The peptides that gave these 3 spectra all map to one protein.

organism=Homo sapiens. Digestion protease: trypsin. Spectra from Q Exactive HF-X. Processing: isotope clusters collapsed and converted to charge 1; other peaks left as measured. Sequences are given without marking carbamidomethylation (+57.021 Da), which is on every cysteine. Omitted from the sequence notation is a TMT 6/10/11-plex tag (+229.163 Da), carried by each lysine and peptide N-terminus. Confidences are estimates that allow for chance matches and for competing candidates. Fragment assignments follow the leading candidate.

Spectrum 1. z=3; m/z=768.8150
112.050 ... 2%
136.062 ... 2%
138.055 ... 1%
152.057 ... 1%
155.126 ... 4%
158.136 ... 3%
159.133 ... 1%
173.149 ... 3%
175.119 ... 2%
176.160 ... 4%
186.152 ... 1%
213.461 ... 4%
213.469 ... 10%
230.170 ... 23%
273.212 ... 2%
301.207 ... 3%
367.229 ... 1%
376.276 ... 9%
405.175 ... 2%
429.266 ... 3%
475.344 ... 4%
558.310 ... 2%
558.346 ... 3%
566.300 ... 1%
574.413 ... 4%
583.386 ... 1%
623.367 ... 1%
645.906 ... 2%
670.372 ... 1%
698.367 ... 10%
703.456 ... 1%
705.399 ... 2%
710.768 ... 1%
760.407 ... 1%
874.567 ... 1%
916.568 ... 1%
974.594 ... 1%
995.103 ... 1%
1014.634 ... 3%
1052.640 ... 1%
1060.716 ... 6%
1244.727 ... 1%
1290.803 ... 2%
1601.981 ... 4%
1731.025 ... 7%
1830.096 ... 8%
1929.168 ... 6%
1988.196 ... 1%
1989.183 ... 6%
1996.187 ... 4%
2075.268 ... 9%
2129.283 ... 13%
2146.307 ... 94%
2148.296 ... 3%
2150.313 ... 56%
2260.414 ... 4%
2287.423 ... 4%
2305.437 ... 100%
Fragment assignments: {"tag ion": 230.170, "a1": 273.212, "b1": 301.207, "y1": 376.276, "b2": 429.266, "y2": 475.344, "b3": 558.310, "b6^2+": 558.346, "y3": 574.413, "y7^2+": 645.906, "y4": 703.456, "b5": 1014.634, "y5": 1060.716, "b7": 1244.727, "y7": 1290.803, "b8": 1601.981, "b9": 1731.025, "b10": 1830.096, "b11": 1929.168}
Candidates: {"AQEKVTEKEVVK": 0.99}

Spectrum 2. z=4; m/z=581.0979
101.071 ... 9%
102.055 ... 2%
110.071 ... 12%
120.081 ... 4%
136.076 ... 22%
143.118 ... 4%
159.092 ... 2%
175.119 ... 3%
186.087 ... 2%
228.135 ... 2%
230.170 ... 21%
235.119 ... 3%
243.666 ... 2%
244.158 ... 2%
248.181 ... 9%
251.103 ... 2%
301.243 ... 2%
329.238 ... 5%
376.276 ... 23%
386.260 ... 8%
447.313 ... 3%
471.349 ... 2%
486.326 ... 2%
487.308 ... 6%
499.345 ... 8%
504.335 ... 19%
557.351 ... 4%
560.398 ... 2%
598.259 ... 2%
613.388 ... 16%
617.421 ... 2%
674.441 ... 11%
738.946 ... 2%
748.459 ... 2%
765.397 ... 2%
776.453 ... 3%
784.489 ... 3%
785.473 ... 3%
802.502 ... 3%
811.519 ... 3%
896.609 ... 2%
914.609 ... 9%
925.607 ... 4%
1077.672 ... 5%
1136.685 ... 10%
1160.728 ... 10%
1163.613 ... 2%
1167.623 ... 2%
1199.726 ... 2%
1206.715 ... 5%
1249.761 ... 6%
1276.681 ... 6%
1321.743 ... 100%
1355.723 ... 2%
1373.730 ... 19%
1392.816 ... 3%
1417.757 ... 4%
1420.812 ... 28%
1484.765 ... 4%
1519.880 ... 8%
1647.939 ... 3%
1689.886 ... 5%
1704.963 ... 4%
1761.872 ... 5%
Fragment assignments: {"imm. Q": 101.071, "imm. E": 102.055, "imm. Y": 136.076, "int(QG)": 186.087, "int(VQ)": 228.135, "tag ion": 230.170, "y2-NH3^2+": 244.158, "a1": 301.243, "b1": 329.238, "y1": 376.276, "y2-H2O": 486.326, "y2-NH3": 487.308, "y2": 504.335, "b3": 557.351, "y3": 617.421, "y4": 674.441, "int(DKYE)": 765.397, "y5-NH3": 785.473, "y5": 802.502, "b4": 914.609, "b5": 1077.672, "b6": 1206.715, "b7": 1321.743, "a8": 1392.816, "b8": 1420.812, "b9": 1519.880, "b10": 1647.939, "b11": 1704.963}
Candidates: {"VLDKYEDVVQGLQK": 0.99}

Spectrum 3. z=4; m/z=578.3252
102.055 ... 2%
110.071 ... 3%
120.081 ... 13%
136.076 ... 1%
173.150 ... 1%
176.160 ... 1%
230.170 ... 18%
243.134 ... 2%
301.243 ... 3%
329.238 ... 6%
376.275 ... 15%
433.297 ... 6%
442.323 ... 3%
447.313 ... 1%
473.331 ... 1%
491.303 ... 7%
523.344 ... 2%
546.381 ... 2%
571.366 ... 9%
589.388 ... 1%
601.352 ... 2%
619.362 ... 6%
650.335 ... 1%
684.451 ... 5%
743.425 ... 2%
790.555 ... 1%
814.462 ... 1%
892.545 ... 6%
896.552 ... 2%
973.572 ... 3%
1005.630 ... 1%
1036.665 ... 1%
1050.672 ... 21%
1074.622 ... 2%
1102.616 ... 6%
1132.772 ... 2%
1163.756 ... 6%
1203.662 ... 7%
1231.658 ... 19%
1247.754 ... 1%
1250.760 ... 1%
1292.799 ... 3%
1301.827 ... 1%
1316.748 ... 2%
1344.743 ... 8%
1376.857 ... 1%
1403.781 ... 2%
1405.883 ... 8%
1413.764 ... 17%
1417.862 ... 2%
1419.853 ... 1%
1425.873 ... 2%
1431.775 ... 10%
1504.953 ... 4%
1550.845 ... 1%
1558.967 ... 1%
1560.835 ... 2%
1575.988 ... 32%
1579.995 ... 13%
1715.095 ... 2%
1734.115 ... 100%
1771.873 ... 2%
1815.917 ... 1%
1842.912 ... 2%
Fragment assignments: {"imm. E": 102.055, "imm. F": 120.081, "tag ion": 230.170, "y1": 376.275, "y2": 491.303, "y3-H2O": 601.352, "y3": 619.362, "b4": 973.572, "a5": 1074.622, "b5": 1102.616, "a6": 1203.662, "b6": 1231.658, "a7": 1316.748, "b7": 1344.743, "a8": 1403.781, "b8-H2O": 1413.764, "b8": 1431.775, "b9-H2O": 1560.835}
Candidates: {"EKQEEELSFLQDK": 0.99}

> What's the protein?
Periplakin (PPL, O60437).